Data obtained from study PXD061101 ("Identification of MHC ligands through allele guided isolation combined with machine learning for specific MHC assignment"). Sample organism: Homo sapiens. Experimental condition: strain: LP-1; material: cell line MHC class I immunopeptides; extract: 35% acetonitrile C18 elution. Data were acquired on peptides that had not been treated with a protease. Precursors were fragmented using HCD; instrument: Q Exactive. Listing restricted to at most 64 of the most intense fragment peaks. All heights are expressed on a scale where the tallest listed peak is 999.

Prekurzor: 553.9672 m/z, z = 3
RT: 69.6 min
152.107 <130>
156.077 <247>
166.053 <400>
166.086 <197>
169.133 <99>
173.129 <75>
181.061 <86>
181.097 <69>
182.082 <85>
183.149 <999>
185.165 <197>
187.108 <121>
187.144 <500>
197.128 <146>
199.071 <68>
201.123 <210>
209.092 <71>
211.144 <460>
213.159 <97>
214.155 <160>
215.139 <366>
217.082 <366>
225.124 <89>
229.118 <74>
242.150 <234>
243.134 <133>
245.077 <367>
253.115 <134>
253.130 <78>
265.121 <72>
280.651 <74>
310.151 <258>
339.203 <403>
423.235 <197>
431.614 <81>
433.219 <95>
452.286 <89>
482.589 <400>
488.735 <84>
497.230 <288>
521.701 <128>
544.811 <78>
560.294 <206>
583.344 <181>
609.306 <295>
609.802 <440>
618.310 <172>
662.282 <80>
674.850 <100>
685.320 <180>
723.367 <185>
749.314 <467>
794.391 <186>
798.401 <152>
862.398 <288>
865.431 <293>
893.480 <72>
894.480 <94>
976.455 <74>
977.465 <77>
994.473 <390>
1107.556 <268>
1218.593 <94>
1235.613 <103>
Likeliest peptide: LTPIQIEAAYHLGPH, probability 0.99
Modifications: none
Chemical formula: C77H118N20O21
Theoretical neutral mass: 1658.8780 Da
Precursor error: +1.0 ppm
Share of listed intensity explained: 44%
Cleavages seen: 12 of 14
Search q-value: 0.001
Organism: Homo sapiens
Precursor neutral mass: 1658.880 Da
Order not fixed by the main ion series: L1-T2, A9-Y10
Peaks accounted for:
- 156.077: y1
- 253.130: y2
- 310.151: y3
- 423.235: y4
- 560.294: y5
- 280.651: y5^2
- 794.391: y7
- 865.431: y8
- 433.219: y8^2
- 994.473: y9
- 1107.556: y10
- 1235.613: y11
- 618.310: y11^2
- 674.850: y12^2
- 482.589: y13^3
- 215.139: b2
- 976.455: y9-H2O
- 488.735: y9-H2O^2
- 1218.593: y11-NH3
- 609.306: y11-H2O^2
- 609.802: y11-NH3^2
- 197.128: b2-H2O
- 187.144: a2
- 339.203: int PIQ
- 452.286: int PIQI
- 977.465: y9-H2O 13C